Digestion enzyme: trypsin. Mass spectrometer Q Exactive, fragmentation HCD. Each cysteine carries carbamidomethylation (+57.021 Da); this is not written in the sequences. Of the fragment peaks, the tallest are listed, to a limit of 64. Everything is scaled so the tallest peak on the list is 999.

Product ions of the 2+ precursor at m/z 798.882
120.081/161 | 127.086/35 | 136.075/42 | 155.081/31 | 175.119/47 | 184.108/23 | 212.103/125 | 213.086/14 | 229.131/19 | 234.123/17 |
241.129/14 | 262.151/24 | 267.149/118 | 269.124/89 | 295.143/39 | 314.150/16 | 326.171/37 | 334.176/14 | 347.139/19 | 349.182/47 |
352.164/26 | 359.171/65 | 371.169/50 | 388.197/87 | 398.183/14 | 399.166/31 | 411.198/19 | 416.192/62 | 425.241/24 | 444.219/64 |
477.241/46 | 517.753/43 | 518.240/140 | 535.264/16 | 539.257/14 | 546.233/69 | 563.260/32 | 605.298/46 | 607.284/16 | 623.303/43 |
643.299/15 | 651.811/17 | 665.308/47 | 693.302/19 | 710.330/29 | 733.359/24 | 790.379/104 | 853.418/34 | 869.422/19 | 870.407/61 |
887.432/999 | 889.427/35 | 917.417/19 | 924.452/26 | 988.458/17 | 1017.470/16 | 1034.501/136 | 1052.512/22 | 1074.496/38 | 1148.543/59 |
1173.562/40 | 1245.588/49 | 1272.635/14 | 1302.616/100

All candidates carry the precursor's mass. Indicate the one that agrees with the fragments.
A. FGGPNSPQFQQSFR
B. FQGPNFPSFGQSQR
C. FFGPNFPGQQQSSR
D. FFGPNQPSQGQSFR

Option C.

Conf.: 99%
Fragment matches: 120.08 (immonium F) | 127.09 (internal GP-CO) | 155.08 (internal GP) | 175.12 (y1) | 184.11 (internal PN-CO) | 212.10 (internal PN) | 262.15 (y2) | 267.15 (a2) | 269.12 (internal GPN) | 295.14 (b2) | 349.18 (y3) | 352.16 (b3) | 359.17 (internal PNF) | 411.20 (internal PGQQ) | 416.19 (internal FGPN) | 444.22 (y8++) | 477.24 (y4) | 517.75 (y9++) | 535.26 (a5) | 539.26 (internal PGQQQ) | 546.23 (b5-NH3) | 563.26 (b5) | 605.30 (y5) | 623.30 (y11++) | 643.30 (y12-NH3++) | 651.81 (y12++) | 693.30 (b6-NH3) | 710.33 (b6) | 733.36 (y6) | 790.38 (y7) | 869.42 (y8-H2O) | 870.41 (y8-NH3) | 887.43 (y8) | 1017.47 (y9-NH3) | 1034.50 (y9) | 1148.54 (y10) | 1245.59 (y11) | 1302.62 (y12)